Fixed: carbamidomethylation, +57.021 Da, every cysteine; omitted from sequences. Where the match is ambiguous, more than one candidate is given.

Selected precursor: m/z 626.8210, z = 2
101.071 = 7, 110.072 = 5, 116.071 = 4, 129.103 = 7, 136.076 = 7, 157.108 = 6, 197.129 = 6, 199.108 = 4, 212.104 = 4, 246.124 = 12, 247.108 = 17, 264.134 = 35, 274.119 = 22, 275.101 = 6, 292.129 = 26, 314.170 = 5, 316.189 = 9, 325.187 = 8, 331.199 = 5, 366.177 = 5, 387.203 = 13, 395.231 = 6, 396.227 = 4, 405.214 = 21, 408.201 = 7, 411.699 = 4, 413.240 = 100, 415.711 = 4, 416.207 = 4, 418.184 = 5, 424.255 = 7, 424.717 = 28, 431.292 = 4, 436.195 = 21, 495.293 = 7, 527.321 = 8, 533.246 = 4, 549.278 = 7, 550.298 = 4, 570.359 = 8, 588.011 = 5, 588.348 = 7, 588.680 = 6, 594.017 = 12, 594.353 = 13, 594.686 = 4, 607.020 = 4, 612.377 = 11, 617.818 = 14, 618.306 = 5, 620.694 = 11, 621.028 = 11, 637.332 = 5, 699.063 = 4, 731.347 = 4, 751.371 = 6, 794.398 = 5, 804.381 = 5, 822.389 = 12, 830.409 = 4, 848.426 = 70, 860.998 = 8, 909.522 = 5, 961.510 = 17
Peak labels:
- 316.19: y_3 +PTV
- 413.24: y_4 +P
- 550.30: y_5 +H
- 637.33: y_6 +S
- 751.37: y_7 +N
- 848.43: y_8 +P
- 424.72: y_8^2
- 961.51: y_9 +L
- 292.13: b_2 +QY
- 405.21: b_3 +L
- 395.23: y_4-H2O
- 830.41: y_8-H2O
- 415.71: y_8-H2O^2
- 416.21: y_8-NH3^2
- 274.12: b_2-H2O
- 275.10: b_2-NH3
- 387.20: b_3-H2O
- 822.39: b_7-H2O
- 411.70: b_7-H2O^2
- 101.07: a_1
- 264.13: a_2
- 617.82: parent-H2O^2
- 618.31: parent-NH3^2
- 199.11: int(PT)
- 212.10: int(PN)
- 325.19: int(LPN)
- 436.20: int(PNSH)
- 533.25: int(PNSHP)
- 110.07: imm H
- 136.08: imm Y
Proposed peptide: QYLPNSHPPTV
Estimated confidence: confident, 99%
Modifications: none
Molecular formula: C57H85N15O17
Monoisotopic mass: 1251.6248 Da
Precursor error: +2.1 ppm
Cleavages seen: 7 of 10
Source protein: Kappa-casein (CSN3, P07498)
Precursor neutral mass: 1251.627 Da

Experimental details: Sample origin: Homo sapiens. Note that fragmentation was by HCD.